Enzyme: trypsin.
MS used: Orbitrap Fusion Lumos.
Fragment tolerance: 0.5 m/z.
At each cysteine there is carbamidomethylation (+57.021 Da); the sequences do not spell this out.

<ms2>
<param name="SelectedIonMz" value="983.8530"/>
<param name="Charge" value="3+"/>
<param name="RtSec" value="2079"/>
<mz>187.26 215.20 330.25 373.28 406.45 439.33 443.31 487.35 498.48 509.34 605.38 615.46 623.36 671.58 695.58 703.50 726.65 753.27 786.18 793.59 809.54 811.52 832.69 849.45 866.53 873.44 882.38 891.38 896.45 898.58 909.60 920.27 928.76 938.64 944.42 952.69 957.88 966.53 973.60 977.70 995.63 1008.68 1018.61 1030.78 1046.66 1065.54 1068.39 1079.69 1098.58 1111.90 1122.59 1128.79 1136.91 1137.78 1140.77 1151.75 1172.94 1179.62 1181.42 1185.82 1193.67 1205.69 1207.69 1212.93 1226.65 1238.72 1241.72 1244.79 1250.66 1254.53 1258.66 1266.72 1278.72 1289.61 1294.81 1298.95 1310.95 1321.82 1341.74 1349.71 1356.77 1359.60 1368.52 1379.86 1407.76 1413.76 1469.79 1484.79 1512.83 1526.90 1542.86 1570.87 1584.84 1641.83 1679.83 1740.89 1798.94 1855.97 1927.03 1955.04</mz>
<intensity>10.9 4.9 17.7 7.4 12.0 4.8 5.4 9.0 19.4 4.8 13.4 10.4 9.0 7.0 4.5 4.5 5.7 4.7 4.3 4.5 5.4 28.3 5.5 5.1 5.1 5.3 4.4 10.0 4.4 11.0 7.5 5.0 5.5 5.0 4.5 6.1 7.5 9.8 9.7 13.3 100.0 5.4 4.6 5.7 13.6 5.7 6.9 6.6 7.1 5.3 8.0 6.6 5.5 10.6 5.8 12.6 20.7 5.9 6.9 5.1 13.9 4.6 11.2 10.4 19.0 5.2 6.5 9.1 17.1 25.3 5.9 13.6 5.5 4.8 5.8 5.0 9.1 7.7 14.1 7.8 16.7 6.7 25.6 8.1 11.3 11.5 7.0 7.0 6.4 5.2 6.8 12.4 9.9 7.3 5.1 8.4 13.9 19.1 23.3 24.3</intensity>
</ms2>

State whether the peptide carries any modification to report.
Modifications to report: none.

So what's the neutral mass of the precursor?
Applying (m/z − 1.00728) × 3 yields 2948.537 Da.

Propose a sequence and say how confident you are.
* TLDLYANVRPTYYLDGVPSPVKNPEK	firm, 99%

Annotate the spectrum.
y(9) (995.63) | y(7) (811.52) | y(24)++ (1368.52) | y(22)++ (1254.53) | b(17) (1955.04) | y(21)++ (1172.94) | y(9)++ (498.48) | b(16) (1855.97) | b(11)-H2O (1226.65) | b(3) (330.25) | b(15) (1798.94) | b(9) (1046.66) | y(12) (1266.72) | y(11) (1151.75) | b(13) (1570.87) | y(7)++ (406.45) | b(12) (1407.76) | y(8) (898.58) | a(2) or y(3)++ (187.26) | y(5) (615.46) | y(23)++ (1310.95) | b(11) (1244.79) | y(4) (487.35) | y(13) (1379.86) | y(3) (373.28) | y(14) (1542.86) | y(17)++ (952.69) | y(18)++ (1030.78) | b(16)++ (928.76) | b(4) (443.31) | b(8)-NH3 (873.44) | b(2) (215.20) | y(7)-H2O (793.59) | b(13)++ (786.18)

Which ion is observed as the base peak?
m/z 995.63 is assigned as y(9), that is, the last 9 residues (PSPVKNPEK), charge 1+.

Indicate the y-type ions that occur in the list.
y3, y4, y5, y7, y8, y9, y11, y12, y13, y14, y17, y18, y21, y22, y23 and y24.